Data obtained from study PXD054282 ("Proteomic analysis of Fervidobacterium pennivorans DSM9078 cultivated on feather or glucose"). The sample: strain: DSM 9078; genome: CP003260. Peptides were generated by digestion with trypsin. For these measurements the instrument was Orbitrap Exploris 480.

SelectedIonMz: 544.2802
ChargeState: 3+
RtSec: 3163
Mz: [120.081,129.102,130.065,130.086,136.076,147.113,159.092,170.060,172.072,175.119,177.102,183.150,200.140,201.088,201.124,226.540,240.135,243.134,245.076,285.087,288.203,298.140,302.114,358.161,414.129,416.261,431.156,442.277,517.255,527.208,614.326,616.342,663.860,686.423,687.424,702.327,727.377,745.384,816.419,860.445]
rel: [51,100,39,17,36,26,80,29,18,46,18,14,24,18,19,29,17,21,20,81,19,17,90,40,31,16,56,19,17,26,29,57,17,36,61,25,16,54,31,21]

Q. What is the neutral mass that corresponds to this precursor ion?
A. By the relation M = (m/z − 1.00728) × 3, M is 1629.819 Da.

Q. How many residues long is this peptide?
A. The peptide has 14 residues.

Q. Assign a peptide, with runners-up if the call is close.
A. EKIESDLAEAEQLR, probability 0.99

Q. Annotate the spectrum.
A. y_1 = 175.119, b_2-18 = 240.135, y_2 = 288.203, y_3 = 416.261, y_5 = 616.342, b_6 = 702.327, y_6-18 = 727.377, y_6 = 745.384, y_7 = 816.419

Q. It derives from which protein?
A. ATP synthase subunit b (atpF, H9UB89), residues 41 to 54.

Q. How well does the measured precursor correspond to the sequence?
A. Since the calculated m/z is 544.2809, the error works out to -1.4 ppm.